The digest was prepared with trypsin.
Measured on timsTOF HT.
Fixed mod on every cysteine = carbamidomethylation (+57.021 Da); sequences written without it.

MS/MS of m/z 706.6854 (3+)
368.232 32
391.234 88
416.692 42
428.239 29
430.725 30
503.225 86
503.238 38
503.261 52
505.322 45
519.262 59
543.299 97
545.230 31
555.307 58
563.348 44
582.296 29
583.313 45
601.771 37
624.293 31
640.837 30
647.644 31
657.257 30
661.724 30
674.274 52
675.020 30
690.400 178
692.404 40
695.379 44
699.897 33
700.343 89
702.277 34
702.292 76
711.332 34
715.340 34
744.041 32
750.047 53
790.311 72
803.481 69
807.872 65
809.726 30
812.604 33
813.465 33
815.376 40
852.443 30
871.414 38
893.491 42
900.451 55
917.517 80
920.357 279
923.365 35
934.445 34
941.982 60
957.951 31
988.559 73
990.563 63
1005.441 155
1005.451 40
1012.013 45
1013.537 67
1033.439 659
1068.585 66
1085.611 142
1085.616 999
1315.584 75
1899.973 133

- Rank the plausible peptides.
  SMDWRDEIPANLWIFPK
Estimated confidence: almost certain, 99%
Other candidates: none close

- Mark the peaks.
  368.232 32 n/a
391.234 88 y3
416.692 42 n/a
428.239 29 n/a
430.725 30 n/a
503.225 86 n/a
503.238 38 n/a
503.261 52 n/a
505.322 45 n/a
519.262 59 n/a
543.299 97 n/a
545.230 31 n/a
555.307 58 n/a
563.348 44 n/a
582.296 29 n/a
583.313 45 n/a
601.771 37 n/a
624.293 31 n/a
640.837 30 n/a
647.644 31 n/a
657.257 30 n/a
661.724 30 n/a
674.274 52 n/a
675.020 30 n/a
690.400 178 y5
692.404 40 n/a
695.379 44 n/a
699.897 33 n/a
700.343 89 n/a
702.277 34 n/a
702.292 76 n/a
711.332 34 n/a
715.340 34 n/a
744.041 32 n/a
750.047 53 n/a
790.311 72 n/a
803.481 69 y6
807.872 65 b13++
809.726 30 n/a
812.604 33 n/a
813.465 33 n/a
815.376 40 n/a
852.443 30 n/a
871.414 38 n/a
893.491 42 n/a
900.451 55 n/a
917.517 80 y7
920.357 279 b7
923.365 35 n/a
934.445 34 n/a
941.982 60 y15-NH3++
957.951 31 n/a
988.559 73 y8
990.563 63 n/a
1005.441 155 a8
1005.451 40 n/a
1012.013 45 n/a
1013.537 67 n/a
1033.439 659 b8
1068.585 66 y9-NH3
1085.611 142 n/a
1085.616 999 y9
1315.584 75 b11
1899.973 133 y15

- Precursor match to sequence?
  Theoretical m/z 706.6874; mass error -2.9 ppm.